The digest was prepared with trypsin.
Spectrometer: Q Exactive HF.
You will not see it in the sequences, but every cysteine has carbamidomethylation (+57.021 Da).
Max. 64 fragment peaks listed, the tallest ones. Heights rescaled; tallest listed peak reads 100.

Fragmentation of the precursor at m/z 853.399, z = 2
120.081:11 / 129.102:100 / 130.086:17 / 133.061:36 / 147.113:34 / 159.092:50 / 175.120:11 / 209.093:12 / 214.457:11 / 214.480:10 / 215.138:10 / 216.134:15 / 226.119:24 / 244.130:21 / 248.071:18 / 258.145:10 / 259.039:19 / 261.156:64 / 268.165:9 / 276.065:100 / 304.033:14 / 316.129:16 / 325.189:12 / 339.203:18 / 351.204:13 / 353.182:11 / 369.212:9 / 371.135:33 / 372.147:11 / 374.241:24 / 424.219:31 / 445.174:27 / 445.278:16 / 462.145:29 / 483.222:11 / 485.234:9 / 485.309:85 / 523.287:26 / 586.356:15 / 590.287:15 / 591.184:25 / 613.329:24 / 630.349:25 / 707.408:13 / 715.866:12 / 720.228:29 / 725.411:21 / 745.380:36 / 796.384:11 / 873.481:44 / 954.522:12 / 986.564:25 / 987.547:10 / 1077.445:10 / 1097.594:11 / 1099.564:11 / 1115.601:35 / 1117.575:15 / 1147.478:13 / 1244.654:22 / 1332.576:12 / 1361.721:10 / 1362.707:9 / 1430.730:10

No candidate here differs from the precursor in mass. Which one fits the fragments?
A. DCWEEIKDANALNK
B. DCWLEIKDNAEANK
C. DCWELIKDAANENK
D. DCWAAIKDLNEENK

The answer is A. The b and y ion matches total 17 for A, 7 for B, 9 for C and 7 for D.

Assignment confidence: 99%
Annotation: {"y1-H2O": 129.102, "y1-NH3": 130.086, "y1": 147.113, "immonium W": 159.092, "y2-NH3": 244.130, "a2": 248.071, "y2": 261.156, "b2": 276.065, "int WE": 316.129, "y3": 374.241, "int WEE": 445.174, "y4": 445.278, "b3": 462.145, "b4": 591.184, "y6-NH3": 613.329, "y6": 630.349, "y12++": 715.866, "b5": 720.228, "y7": 745.380, "y8": 873.481, "y9": 986.564, "y10-H2O": 1097.594, "y10": 1115.601, "b9": 1147.478, "y11": 1244.654, "y12": 1430.730}